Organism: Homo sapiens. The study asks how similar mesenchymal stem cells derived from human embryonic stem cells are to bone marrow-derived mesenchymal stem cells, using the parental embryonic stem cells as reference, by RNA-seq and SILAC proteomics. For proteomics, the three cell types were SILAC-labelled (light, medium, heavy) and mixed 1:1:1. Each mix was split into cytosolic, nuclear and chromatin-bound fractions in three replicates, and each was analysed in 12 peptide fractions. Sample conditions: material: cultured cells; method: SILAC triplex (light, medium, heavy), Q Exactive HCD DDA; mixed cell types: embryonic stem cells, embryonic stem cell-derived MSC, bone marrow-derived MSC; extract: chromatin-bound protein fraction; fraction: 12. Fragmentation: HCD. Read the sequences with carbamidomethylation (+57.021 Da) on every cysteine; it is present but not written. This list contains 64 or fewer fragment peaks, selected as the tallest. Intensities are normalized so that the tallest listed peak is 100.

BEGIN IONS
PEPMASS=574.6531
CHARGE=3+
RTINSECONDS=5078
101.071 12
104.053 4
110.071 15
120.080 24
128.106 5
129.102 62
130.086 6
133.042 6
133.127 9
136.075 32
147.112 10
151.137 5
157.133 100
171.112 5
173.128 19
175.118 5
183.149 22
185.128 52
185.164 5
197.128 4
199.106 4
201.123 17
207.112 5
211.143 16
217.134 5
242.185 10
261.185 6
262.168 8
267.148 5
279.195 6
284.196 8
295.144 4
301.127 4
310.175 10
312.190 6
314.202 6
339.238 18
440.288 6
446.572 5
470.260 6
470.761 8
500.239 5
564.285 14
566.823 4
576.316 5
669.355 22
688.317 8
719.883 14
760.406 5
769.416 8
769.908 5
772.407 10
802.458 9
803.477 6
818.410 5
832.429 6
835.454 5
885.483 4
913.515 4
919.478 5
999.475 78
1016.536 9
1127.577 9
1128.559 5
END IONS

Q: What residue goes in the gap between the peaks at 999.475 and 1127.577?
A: For a gap of 128.102, the match is lysine (K), with residue mass 128.095.

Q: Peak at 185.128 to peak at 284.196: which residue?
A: Taking the difference yields 99.068, in agreement with valine (V), residue mass 99.068.

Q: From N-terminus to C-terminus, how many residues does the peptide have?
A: The peptide has 15 residues.

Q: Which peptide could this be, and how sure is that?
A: AIVTPLKPVDNTYYK
Certainty: 0.99
Other possibilities: none

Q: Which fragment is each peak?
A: 129.102: y1-H2O; 130.086: y1-NH3; 136.075: imm Y; 147.112: y1; 157.133: a2; 171.112: internal TP-CO; 173.128: internal VT-CO; 183.149: internal PL-CO; 185.128: b2; 197.128: internal PV; 199.106: internal TP; 201.123: internal VT; 211.143: internal PL; 242.185: internal LK; 284.196: b3; 310.175: y2; 312.190: internal TPL; 339.238: internal PLK; 440.288: internal TPLK; 500.239: y8^2; 564.285: y9^2; 669.355: y11^2; 688.317: y5; 719.883: y12^2; 760.406: y13-H2O^2; 769.416: y13^2; 999.475: y8; 1127.577: y9

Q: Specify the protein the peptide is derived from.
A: Targeting protein for Xklp2 (TPX2, Q9ULW0), residues 69 to 83.